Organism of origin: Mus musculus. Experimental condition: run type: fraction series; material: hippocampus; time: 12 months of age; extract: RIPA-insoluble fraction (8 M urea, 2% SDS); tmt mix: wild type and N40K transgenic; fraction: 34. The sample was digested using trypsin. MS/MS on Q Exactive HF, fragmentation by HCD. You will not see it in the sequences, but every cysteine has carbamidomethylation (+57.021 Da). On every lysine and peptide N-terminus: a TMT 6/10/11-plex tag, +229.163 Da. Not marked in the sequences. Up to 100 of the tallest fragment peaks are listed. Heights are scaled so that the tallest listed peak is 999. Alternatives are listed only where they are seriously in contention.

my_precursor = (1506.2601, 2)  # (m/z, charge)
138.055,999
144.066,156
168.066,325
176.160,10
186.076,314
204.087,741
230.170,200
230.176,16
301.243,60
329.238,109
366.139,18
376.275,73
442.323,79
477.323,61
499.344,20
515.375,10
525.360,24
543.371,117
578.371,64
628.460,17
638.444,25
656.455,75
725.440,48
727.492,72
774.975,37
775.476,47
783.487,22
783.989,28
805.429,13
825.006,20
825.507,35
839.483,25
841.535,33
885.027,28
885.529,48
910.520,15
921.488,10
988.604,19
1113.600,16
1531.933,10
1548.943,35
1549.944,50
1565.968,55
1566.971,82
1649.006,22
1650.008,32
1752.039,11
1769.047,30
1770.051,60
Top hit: VLTLANFTTK carrying about 1445 Da of N-glycan of unsettled composition, taking the precursor as the M+1 isotope peak (strong)
Observed mass: 3010.506 Da
Matched peaks: 138.06 ox HexNAc fragment, 144.07 ox HexNAc fragment, 168.07 ox HexNAc-2H2O, 186.08 ox HexNAc-H2O, 204.09 ox HexNAc, 230.17 whole tag, 301.24 a1, 329.24 b1, 366.14 ox HexHexNAc, 376.28 y1, 442.32 b2, 477.32 y2, 515.38 a3, 525.36 b3-18, 543.37 b3, 578.37 y3, 628.46 a4, 638.44 b4-18, 656.46 b4, 725.44 y4, 727.49 b5, 783.49 Y0^2, 783.99 Y0^2 iso1, 839.48 y5, 841.54 b6, 885.03 Y1^2, 885.53 Y1^2 iso1, 910.52 y6, 988.60 b7, 1565.97 Y0, 1566.97 Y0 iso1, 1769.05 Y1, 1770.05 Y1 iso1